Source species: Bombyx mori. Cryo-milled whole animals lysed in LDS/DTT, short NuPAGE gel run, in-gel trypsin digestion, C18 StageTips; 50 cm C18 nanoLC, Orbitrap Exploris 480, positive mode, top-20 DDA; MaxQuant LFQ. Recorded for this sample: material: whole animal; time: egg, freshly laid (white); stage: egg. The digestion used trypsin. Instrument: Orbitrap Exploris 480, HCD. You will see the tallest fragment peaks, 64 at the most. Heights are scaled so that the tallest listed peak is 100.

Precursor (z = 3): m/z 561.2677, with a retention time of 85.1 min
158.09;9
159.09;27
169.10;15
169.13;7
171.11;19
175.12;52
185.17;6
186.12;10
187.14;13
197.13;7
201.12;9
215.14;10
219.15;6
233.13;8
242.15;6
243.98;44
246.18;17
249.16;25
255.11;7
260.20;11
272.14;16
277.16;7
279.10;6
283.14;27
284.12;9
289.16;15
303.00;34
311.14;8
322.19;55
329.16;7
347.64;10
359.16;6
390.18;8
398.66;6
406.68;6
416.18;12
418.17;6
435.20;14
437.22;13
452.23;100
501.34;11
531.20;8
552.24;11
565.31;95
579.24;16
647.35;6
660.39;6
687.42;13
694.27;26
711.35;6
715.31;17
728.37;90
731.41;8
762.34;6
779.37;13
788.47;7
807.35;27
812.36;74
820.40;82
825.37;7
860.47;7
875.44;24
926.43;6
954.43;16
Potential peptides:
1) YDK[Carboxymethyl]DNLFYIYNR | 0.70
Measured neutral mass: 1680.781 Da
Annotation: 158.09: y1-NH3+, 175.12: y1+, 249.16: internal YI-CO, 272.14: y2-NH3+, 277.16: internal YI, 279.10: b2+, 283.14: internal FY-CO, 289.16: y2+, 311.14: internal FY, 347.64: b5++, 416.18: internal K[Carboxymethyl]DN, 435.20: y3-NH3+, 452.23: y3+, 565.31: y4+, 694.27: b5+, 711.35: y5-NH3+, 728.37: y5+, 807.35: b6+, 875.44: y6+, 926.43: a7+, 954.43: b7+